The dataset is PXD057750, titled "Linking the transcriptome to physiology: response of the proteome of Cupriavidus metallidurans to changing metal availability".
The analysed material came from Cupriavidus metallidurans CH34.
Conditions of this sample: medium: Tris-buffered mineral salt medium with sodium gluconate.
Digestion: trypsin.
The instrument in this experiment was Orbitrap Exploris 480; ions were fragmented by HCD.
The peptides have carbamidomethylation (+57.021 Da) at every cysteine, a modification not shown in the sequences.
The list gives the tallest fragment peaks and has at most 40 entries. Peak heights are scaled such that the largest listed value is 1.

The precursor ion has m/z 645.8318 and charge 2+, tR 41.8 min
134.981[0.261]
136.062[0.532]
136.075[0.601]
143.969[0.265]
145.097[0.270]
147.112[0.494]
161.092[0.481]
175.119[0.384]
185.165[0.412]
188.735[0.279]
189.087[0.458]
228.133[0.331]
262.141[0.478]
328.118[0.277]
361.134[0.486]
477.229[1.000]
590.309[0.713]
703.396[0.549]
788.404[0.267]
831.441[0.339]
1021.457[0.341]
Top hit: TSGDVQILSQDK
Probability correct: 0.99
PTMs: none | Formula: C53H91N15O22 | Precursor error: +2.1 ppm | Matched intensity: 54% | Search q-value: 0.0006 | Observed mass: 1289.649 Da | Order taken from the database: T1-S2, G3-D4, V5-Q6, S9-Q10
Interpreted peaks: 147.112 -> y1, 161.092 -> a2, 189.087 -> b2, 228.133 -> VQ internal, 262.141 -> y2, 361.134 -> b4, 477.229 -> y4, 590.309 -> y5, 703.396 -> y6